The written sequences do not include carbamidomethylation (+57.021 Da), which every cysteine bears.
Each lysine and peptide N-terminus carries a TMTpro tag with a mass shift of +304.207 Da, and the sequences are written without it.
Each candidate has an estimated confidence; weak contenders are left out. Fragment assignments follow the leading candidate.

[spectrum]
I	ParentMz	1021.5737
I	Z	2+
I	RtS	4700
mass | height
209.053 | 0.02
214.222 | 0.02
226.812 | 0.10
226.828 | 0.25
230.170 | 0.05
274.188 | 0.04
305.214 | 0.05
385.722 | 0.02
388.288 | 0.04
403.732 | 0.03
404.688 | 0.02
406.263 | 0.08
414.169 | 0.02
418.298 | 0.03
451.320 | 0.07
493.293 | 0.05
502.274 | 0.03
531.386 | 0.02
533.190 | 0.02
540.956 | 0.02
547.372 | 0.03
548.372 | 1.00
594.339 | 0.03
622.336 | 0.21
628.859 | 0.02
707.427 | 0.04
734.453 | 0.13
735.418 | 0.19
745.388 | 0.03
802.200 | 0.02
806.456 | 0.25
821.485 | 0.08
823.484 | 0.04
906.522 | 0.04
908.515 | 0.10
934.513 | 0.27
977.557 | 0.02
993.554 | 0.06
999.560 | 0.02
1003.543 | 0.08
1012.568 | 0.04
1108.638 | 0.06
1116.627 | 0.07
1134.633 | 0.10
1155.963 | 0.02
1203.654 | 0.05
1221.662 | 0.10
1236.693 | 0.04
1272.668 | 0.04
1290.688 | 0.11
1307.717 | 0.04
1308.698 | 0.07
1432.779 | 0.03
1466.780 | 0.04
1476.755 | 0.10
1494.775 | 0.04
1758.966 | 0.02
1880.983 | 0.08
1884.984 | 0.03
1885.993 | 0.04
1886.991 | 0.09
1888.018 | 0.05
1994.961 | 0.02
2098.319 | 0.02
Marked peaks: {"305.21": "cleaved tag", "406.26": "b1", "451.32": "y1", "493.29": "b2", "548.37": "y2", "594.34": "a3", "622.34": "b3", "707.43": "a4", "734.45": "y3", "735.42": "b4", "806.46": "b5", "821.49": "y4", "906.52": "a6", "908.52": "y5", "934.51": "b6", "1003.54": "b7-H2O", "1012.57": "prec-H2O²⁺", "1108.64": "y7", "1116.63": "b8-H2O", "1134.63": "b8", "1203.65": "b9-H2O", "1221.66": "b9", "1236.69": "y8", "1290.69": "b10-H2O", "1307.72": "y9", "1308.70": "b10", "1466.78": "a11", "1476.76": "b11-H2O", "1494.78": "b11"}
Candidates:
1. TSELAQSLSSWPK - confident
Modified residues: only the fixed ones
Elemental formula: C79[13C]14H150N18[15N]4O28
Theoretical neutral mass: 2041.1341 Da
Precursor error: -0.6 ppm
Bonds covered: 11 of 12
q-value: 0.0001

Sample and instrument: The peptides come from proteins digested with trypsin. These spectra were measured on Orbitrap Fusion Lumos.